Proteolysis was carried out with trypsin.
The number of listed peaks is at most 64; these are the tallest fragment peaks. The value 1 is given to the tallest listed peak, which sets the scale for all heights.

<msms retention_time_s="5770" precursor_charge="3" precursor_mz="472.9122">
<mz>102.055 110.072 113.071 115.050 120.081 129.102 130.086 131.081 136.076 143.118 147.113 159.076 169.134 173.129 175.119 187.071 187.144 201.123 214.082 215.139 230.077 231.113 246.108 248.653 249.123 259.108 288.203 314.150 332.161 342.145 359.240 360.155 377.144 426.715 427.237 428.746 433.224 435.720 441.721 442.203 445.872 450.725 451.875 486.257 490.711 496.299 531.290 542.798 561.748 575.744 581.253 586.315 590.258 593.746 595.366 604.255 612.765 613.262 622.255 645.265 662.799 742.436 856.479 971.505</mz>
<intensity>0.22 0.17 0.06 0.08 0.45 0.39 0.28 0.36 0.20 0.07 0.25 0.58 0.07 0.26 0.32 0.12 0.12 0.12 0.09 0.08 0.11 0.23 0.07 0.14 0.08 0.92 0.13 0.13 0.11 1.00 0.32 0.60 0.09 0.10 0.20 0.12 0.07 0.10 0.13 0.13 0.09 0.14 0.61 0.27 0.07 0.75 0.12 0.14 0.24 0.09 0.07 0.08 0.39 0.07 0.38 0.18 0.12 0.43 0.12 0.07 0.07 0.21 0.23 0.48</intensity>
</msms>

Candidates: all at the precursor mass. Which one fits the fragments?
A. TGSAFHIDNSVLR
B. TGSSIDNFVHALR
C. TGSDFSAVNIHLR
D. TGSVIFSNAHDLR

Option B: TGSSIDNFVHALR. Per candidate, the matched b and y ions number 5 for A, 15 for B, 5 for C and 5 for D.

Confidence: 99%
Labelled peaks:
ion	m/z
imm(H)	110.072
imm(F)	120.081
a2	131.081
b2	159.076
y1	175.119
b3	246.108
y4++	248.653
y2	288.203
y3	359.240
internal DNF	377.144
y7++	428.746
y8++	486.257
y4	496.299
y9++	542.798
y10++	586.315
y5	595.366
y6	742.436
y7	856.479
y8	971.505